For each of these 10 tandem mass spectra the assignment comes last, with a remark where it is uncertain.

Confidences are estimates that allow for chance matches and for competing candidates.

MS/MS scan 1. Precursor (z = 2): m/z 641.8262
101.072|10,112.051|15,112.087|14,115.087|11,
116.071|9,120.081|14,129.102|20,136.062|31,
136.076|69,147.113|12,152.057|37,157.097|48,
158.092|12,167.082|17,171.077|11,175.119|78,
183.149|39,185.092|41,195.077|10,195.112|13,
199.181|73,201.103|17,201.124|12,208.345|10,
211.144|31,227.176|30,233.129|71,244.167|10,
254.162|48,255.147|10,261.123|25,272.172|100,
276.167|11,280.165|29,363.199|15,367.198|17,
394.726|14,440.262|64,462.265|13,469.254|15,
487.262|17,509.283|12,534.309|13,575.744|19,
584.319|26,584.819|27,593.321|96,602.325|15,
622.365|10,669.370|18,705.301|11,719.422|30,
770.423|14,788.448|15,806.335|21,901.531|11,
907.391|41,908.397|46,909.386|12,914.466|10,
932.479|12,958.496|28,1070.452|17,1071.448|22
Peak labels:
y1 +R	175.119
y2 +P	272.172
y5 +GGT	487.262
b2 +IL	227.176
y1-NH3	158.092
y2-H2O	254.162
y2-NH3	255.147
y5-H2O	469.254
y7-H3PO4	669.370
y8-H3PO4	770.423
y10-H3PO4	958.496
a2	199.181
immonium R-NH3	112.087
Peptide call: ILSTTS(ph)IGGTPR 0.85; alternatively ILSTTSIGGT(ph)PR 0.05; alternatively ILSTT(ph)SIGGTPR 0.05
Localization is not certain.
Chemical formula: C51H92N15O21P
Precursor mass error: +3.8 ppm
Explained intensity: 27%
Backbone bonds with an ion: 4 of 11

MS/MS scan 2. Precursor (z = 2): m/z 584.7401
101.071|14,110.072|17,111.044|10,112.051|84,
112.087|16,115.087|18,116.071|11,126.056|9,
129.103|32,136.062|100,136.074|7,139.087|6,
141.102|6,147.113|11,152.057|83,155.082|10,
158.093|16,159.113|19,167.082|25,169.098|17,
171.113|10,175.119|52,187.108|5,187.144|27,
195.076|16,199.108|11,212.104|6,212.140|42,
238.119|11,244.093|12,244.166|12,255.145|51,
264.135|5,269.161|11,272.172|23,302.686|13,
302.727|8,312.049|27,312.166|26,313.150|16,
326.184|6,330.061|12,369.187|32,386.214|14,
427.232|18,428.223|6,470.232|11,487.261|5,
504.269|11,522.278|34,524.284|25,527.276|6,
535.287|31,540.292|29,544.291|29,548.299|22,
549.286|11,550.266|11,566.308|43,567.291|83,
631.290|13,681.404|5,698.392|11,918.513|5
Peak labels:
y1 +R	175.119
y2 +P	272.172
y5 +PDM(ox)	631.290
y1-NH3	158.093
y2-NH3	255.145
y4-CH4SO	470.232
y5-CH4SO	567.291
a2	101.071
immonium R-NH3	112.087
Peptide call: GALS(ph)EPDM(ox)PR 0.90
Chemical formula: C44H74N13O20PS
Precursor mass error: +2.1 ppm
Explained intensity: 20%
Backbone bonds with an ion: 3 of 9

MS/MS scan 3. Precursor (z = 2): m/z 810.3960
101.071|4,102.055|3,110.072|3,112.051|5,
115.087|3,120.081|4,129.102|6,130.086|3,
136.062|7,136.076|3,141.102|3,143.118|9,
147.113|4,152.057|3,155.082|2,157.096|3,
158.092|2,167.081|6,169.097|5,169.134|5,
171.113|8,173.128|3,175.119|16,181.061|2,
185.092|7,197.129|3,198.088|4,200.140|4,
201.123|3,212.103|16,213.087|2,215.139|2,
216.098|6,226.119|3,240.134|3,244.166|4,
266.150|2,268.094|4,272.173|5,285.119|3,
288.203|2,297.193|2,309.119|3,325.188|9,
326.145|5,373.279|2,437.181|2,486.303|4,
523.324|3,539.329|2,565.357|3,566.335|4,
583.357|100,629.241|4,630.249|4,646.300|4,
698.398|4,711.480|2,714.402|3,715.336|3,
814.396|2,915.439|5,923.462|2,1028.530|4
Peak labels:
y1 +R	175.119
y2 +L	288.203
y4 +PT	486.303
y5 +P	583.357
b2 +GL	171.113
y1-NH3	158.092
y5-NH3	566.335
b3-H2O	240.134
a2	143.118
internal LS-CO	173.128
internal DP-CO	185.092
internal TL-H2O	197.129
internal SQ-H2O	198.088
internal LS	201.123
internal DP	213.087
internal TL	215.139
internal SQ	216.098
immonium Q	101.071
Peptide call: GLSQS(ph)QQLDPPTLR 0.65; alternatively GLS(ph)QSQQLDPPTLR 0.25
Localization is not certain.

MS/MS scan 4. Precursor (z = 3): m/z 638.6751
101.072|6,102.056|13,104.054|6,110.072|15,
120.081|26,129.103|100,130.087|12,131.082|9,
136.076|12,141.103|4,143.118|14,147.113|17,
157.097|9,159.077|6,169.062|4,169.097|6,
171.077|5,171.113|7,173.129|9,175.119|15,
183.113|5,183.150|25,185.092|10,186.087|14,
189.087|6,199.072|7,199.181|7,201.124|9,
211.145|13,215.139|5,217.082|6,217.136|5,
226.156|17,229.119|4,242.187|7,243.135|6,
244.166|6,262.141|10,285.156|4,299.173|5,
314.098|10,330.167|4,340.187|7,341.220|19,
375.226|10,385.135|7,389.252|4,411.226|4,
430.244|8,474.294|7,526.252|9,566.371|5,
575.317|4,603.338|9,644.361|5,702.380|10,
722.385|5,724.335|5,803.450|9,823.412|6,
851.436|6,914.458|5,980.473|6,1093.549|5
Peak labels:
y1 +K	147.113
y2 +D	262.141
y3 +L	375.226
y4 +V	474.294
y5 +E	603.338
y7 +SI	803.450
b2 +LK	242.187
y1-H2O	129.103
y1-NH3	130.087
b8-NH3^2+	411.226
b11-H2O	1093.549
immonium E	102.056
Peptide call: LKPIEADAGSESIEVLDK 0.90
Chemical formula: C83H140N20O31
Precursor mass error: +2.2 ppm
Explained intensity: 32%
Backbone bonds with an ion: 7 of 17

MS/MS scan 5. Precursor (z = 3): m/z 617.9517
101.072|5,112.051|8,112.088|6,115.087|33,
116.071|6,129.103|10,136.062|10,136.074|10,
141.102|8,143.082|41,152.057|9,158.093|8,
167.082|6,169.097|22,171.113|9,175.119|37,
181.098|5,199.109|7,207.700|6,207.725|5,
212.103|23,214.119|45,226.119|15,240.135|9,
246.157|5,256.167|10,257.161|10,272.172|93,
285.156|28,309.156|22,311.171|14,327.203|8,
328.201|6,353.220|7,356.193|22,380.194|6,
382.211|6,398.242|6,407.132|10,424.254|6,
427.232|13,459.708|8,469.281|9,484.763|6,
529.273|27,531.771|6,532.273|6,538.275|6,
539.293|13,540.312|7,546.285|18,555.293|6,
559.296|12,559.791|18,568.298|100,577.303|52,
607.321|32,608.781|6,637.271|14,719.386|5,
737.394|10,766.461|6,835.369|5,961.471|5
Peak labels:
y1 +R	175.119
y2 +P	272.172
y5 +PST(ph)	637.271
y7 +PT	835.369
b2 +AA	143.082
b3 +A	214.119
b4 +A	285.156
b5 +A	356.193
b6 +A	427.232
b7 +L	540.312
y1-NH3	158.093
y5-H3PO4	539.293
y7-H3PO4	737.394
y8-H3PO4^2+	459.708
a2	115.087
a4	257.161
a5	328.201
internal AAL	256.167
internal AAAL	327.203
internal ALAP	353.220
internal PQT(ph)	407.132
immonium Q	101.072
immonium R-NH3	112.088
Peptide call: AAAAAALAPQT(ph)PTPST(ph)PR 0.75; alternatively AAAAAALAPQT(ph)PTPS(ph)TPR 0.20
Localization is not certain.

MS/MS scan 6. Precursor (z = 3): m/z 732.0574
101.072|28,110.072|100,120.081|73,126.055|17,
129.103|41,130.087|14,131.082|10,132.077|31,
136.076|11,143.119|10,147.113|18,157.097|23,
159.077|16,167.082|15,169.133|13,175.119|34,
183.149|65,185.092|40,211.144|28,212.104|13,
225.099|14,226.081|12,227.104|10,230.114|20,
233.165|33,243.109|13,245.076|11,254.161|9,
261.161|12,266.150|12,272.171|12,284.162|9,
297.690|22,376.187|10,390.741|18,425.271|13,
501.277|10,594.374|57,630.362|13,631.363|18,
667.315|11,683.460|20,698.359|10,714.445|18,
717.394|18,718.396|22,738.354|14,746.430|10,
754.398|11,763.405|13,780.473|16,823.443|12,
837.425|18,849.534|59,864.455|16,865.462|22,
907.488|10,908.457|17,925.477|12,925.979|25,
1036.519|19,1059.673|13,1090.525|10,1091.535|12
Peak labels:
y1 +R	175.119
y6	683.460
b2 +SA	159.077
b3 +A	230.114
b8	667.315
b9 +A	738.354
b10 +V	837.425
b11 +A	908.457
b12 +Q	1036.519
y8-H3PO4	849.534
y8-H3PO4^2+	425.271
y10-H3PO4	1059.673
y11-H3PO4^2+	594.374
b3-H2O	212.104
a2	131.082
immonium Q	101.072
immonium H	110.072
Peptide call: SAAAGTHAAVAQPLPS(ph)PGLLKR at M+1 0.90
Chemical formula: C93H158N29O30P
Explained intensity: 35%
Backbone bonds with an ion: 9 of 21

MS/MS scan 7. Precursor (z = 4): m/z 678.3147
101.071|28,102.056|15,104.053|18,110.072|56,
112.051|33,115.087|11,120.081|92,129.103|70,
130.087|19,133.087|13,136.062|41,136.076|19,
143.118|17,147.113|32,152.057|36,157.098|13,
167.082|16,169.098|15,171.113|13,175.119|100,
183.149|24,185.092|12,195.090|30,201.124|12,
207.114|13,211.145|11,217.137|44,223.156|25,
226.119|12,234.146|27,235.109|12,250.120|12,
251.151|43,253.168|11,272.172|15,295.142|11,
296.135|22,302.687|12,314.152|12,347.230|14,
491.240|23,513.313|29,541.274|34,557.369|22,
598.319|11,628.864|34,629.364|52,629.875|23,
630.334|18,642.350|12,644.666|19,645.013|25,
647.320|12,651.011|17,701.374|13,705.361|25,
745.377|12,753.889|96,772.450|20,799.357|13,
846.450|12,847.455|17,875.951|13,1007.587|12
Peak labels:
y1 +R	175.119
y9^2+	541.274
y12^2+ +SQL	705.361
y13^2+ +P	753.889
y15^2+ +PF	875.951
b2 +GH	195.090
b3 +T	296.135
y13-NH3^2+	745.377
immonium Q	101.071
immonium E	102.056
immonium H	110.072
immonium F	120.081
Peptide call: GHTPSGQQS(ph)PFPSQLPPRPETNDR 0.70; alternatively GHTPS(ph)GQQSPFPSQLPPRPETNDR 0.15; alternatively another sequence or form 0.15
Localization is not certain.

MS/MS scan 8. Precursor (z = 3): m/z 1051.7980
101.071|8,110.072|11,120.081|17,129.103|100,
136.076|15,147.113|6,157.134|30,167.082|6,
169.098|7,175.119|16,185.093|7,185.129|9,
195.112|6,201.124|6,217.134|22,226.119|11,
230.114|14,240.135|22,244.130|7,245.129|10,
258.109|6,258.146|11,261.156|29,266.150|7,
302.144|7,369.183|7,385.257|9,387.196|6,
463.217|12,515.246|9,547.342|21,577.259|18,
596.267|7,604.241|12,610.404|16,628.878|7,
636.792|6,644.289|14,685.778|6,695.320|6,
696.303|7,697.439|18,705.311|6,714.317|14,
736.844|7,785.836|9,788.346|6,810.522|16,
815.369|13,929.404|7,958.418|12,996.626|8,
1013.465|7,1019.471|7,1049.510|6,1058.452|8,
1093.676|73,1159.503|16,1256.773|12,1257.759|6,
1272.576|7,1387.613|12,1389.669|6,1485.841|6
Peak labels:
y1 +K	147.113
y2 +N	261.156
y4 +SD	463.217
y5 +N	577.259
y6 +H	714.317
y7 +T	815.369
y9 +NE	1058.452
y10 +T	1159.503
y11 +I	1272.576
y11^2+	636.792
y12 +D	1387.613
y19^2+	1049.510
b2 +KE	258.146
b5 +EGA	515.246
b6 +E	644.289
b8 +GS	788.346
y1-H2O	129.103
y2-NH3	244.130
y6-H2O	696.303
b2-H2O	240.135
b3-H2O	369.183
b3-H2O^2+	185.093
b10-H3PO4	958.418
internal EGA	258.109
immonium H	110.072
Peptide call: KEEGAEGSTS(ph)PATEALKDITNETHNSDNK 0.80; alternatively KEEGAEGST(ph)SPATEALKDITNETHNSDNK 0.15
Localization is not certain.

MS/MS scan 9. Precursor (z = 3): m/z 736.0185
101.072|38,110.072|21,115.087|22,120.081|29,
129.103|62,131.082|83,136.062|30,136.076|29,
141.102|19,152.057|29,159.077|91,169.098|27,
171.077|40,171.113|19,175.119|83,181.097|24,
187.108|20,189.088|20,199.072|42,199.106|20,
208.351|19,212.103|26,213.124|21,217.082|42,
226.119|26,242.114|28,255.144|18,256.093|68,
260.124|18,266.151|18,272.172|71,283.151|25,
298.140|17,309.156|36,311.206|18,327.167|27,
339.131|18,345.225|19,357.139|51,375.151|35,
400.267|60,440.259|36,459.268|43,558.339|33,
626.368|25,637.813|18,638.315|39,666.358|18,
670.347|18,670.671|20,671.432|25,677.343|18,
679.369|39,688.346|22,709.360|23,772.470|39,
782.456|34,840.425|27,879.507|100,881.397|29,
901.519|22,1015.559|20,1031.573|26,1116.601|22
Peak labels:
y1 +R	175.119
y2 +P	272.172
y3 +K	400.267
y7	782.456
y8 +P	879.507
y8^2+	440.259
y11^2+ +QTS(ph)	638.315
b2 +SA	159.077
b3 +T	260.124
b4 +D	375.151
y2-NH3	255.144
b3-H2O	242.114
b4-H2O	357.139
a2	131.082
internal PTQ-H2O	309.156
internal PTQ	327.167
immonium Q	101.072
Peptide call: SATDVSTAPTQTS(ph)PPGLDKPR 0.55; alternatively SATDVSTAPTQT(ph)SPPGLDKPR 0.15; alternatively SATDVSTAPT(ph)QTSPPGLDKPR 0.10; alternatively SATDVST(ph)APTQTSPPGLDKPR 0.05; alternatively another sequence or form 0.15
Localization is not certain.

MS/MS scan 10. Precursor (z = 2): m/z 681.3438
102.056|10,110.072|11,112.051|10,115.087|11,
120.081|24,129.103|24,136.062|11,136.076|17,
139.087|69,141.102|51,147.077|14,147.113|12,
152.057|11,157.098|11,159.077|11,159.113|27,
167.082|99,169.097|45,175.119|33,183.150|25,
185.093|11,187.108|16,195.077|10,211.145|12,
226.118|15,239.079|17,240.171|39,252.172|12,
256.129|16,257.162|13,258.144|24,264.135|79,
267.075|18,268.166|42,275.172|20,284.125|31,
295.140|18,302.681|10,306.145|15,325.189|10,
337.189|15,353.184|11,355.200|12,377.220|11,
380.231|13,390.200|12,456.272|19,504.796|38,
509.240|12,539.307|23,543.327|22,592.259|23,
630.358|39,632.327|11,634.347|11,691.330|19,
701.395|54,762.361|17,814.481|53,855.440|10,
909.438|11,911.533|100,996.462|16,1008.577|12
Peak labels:
y1 +R	175.119
y5	543.327
y6 +S	630.358
y7 +A	701.395
y8 +L	814.481
y9 +P	911.533
y9^2+	456.272
y10 +P	1008.577
y10^2+	504.796
b2 +SV	187.108
y11-H3PO4^2+	539.307
b2-H2O	169.097
b3-H3PO4	256.129
b4-H3PO4	353.184
a2	159.113
Peptide call: SVS(ph)PPLASPTGIR 0.95
Chemical formula: C56H97N16O21P
Precursor mass error: -1.6 ppm
Explained intensity: 33%
Backbone bonds with an ion: 8 of 12

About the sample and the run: Sample organism: Neurospora crassa. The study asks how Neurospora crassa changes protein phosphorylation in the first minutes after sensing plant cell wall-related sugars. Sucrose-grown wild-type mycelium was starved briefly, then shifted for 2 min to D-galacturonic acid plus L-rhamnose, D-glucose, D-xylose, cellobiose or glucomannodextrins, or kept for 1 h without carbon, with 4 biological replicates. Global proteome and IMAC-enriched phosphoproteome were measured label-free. Proteins were cut into peptides with trypsin. Mass spectrometer: Q Exactive.